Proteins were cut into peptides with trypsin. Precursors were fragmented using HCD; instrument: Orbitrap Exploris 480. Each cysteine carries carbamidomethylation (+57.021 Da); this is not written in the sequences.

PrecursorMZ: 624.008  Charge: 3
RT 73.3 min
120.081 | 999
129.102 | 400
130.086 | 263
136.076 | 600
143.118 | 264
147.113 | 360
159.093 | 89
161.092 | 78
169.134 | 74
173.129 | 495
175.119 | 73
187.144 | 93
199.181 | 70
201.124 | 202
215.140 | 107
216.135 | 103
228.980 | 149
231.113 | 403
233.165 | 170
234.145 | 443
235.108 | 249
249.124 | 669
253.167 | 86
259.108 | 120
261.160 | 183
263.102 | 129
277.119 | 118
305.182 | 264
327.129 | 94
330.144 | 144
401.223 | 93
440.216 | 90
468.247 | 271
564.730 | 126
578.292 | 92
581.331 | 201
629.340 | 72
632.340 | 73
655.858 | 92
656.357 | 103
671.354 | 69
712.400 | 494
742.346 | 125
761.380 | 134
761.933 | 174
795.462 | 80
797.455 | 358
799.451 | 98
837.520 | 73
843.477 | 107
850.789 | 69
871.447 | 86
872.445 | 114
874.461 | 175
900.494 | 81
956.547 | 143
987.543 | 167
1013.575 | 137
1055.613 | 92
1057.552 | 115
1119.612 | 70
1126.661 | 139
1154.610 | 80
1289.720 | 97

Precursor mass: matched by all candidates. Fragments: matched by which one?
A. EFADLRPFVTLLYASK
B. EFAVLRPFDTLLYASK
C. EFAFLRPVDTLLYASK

(B)
Series b and y, matched ions: 9 for A, 13 for B and 9 for C.

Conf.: high, 99%
Matched peaks: 120.081 (immonium F); 249.124 (a2); 136.076 (immonium Y); 712.400 (y12^2); 234.145 (y2); 129.102 (y1-H2O); 147.113 (y1); 797.455 (y14^2); 468.247 (y4); 305.182 (y3); 130.086 (y1-NH3); 235.108 (int. YA); 581.331 (y5); 761.933 (y13^2); 330.144 (b3-H2O); 263.102 (int. FD); 259.108 (b2-H2O); 277.119 (b2); 1057.552 (y9); 215.140 (int. TL); 216.135 (y2-H2O); 656.357 (y11^2 iso1); 187.144 (int. TL-CO); 655.858 (y11^2); 795.462 (y7); 1154.610 (y10)